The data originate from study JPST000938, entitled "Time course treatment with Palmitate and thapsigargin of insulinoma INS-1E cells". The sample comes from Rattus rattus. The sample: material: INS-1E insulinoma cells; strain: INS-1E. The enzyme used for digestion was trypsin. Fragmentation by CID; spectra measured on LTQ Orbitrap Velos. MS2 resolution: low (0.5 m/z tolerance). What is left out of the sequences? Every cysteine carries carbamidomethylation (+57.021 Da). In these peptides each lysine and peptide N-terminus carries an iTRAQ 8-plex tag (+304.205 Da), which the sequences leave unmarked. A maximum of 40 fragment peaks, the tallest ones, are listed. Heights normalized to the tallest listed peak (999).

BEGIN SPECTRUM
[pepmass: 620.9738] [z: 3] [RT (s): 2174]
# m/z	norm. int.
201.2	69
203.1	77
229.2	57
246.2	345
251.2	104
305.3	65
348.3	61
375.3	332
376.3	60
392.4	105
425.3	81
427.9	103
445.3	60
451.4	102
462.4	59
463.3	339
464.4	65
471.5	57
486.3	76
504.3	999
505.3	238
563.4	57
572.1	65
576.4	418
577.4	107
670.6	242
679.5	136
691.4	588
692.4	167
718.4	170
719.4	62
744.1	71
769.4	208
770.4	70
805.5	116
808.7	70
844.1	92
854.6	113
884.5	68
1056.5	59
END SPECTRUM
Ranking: {"SAIDYSDSTLEEAR": 0.99}
Molecular formula: C71[13C]7H125N20[15N]O31
Backbone bonds with an ion: 11 of 13
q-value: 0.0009
Neutral mass: 1859.900 Da
Order taken from the database: S6-D7, T9-L10
What each peak is:
504.3  y4
691.4  b4
576.4  b3
246.2  y2
463.3  b2
375.3  y3
670.6  b10-H2O(2+)
505.3  y4 iso1
718.4  y6
692.4  b4 iso1
679.5  b10(2+)
805.5  y7
854.6  b5
577.4  b3 iso1
392.4  b1
427.9  b5(2+)
844.1  b13(2+)
486.3  y4-H2O
744.1  b11(2+)
808.7  b12(2+)
464.4  b2 iso1
719.4  y6 iso1
376.3  y3 iso1
445.3  b2-H2O
1056.5  b7
563.4  b8-H2O(2+)
229.2  y2-NH3